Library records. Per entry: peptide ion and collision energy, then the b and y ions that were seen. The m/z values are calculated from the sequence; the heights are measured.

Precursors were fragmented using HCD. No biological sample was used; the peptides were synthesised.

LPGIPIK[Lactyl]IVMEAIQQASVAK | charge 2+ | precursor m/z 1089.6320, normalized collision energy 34
147.113	16	y1
211.144	37	b2
218.150	16	y2
268.166	100	b3
381.250	11	b4
731.405	10	y7
791.503	7	b7
915.526	21	y9
1044.568	9	y10
1274.677	12	y12

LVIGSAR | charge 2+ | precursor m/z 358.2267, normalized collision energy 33
175.119	25	y1
213.160	31	b2
246.156	2	y2
333.188	4	y3
390.210	43	y4
503.294	100	y5
602.362	16	y6

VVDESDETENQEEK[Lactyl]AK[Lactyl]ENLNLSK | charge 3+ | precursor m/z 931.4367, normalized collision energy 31
147.113	67	y1
199.144	35	b2
234.145	100	y2
314.171	29	b3
347.229	86	y3
461.272	75	y4
544.801	14	y9(2+)
574.356	31	y5
644.859	9	y10(2+)
645.273	15	b6
688.399	25	y6
774.315	11	b7
817.441	100	y7
875.363	11	b8
894.952	11	y14(2+)
1004.405	21	b9
1017.557	46	y8
1088.595	52	y9
1288.711	31	y10
1297.583	36	y21(2+)
1417.753	22	y11
1504.592	22	b13

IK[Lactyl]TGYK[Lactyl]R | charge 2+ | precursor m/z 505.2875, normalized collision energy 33
175.119	6	y1
298.164	1	y4(2+)
314.207	12	b2
348.687	1	y5(2+)
375.235	2	y2
415.255	2	b3
448.745	6	y6(2+)
538.298	2	y3
595.320	23	y4
635.340	3	b5
696.367	100	y5
896.484	29	y6

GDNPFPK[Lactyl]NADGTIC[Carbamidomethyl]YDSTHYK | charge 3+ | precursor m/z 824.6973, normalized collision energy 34
147.113	28	y1
173.056	31	b2
287.099	95	b3
310.176	59	y2
384.151	53	b4
447.235	67	y3
457.206	8	y7(2+)
531.220	13	b5
548.283	29	y4
635.315	79	y5
750.342	77	y6
913.405	100	y7
919.388	4	b16(2+)
1344.589	21	y11

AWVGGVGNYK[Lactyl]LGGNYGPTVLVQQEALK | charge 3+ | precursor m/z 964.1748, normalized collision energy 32
147.113	21	y1
258.124	100	b2
260.197	13	y2
331.234	18	y3
357.192	19	b3
414.214	7	b4
460.277	6	y4
471.235	13	b5
570.303	26	b6
588.335	18	y5
613.361	4	y11(2+)
641.872	3	y12(2+)
716.394	36	y6
723.362	3	b14(2+)
723.404	4	y13(2+)
741.368	14	b8
815.462	73	y7
833.405	1	b16(2+)
904.431	6	b9
928.546	40	y8
1027.615	35	y9
1075.578	4	y19(2+)
1104.547	2	b10
1128.662	16	y10
1152.095	5	b22(2+)
1161.110	4	y21(2+)
1217.631	9	b11
1225.715	34	y11
1274.653	4	b12
1282.737	35	y12
1331.674	2	b13
1445.717	2	b14
1445.800	8	y13
1608.781	2	b15
1616.864	2	y15

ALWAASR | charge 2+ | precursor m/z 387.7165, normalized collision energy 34
175.119	52	y1
185.128	11	b2
262.151	9	y2
333.188	32	y3
371.208	3	b3
404.225	100	y4
590.305	93	y5
703.389	4	y6

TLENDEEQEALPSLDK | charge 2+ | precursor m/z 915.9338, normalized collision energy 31
147.113	6	y1
215.139	25	b2
262.140	15	y2
344.182	6	b3
458.225	2	b4
462.256	11	y4
559.309	100	y5
565.290	2	y10(2+)
573.251	5	b5
672.393	12	y6
687.325	3	y12(2+)
743.430	10	y7
808.868	1	y14(2+)
831.337	3	b7
872.472	7	y8
959.395	1	b8
1000.531	3	y9
1088.438	1	b9
1129.573	2	y10

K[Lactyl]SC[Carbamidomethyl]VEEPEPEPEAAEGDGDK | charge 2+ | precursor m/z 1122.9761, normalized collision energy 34
147.113	11	y1
288.155	40	b2
319.161	13	y3
491.210	23	y5
620.252	21	y6
691.289	15	y7
762.326	23	y8
988.422	100	y10
1214.517	90	y12
1440.613	95	y14
1698.698	10	y16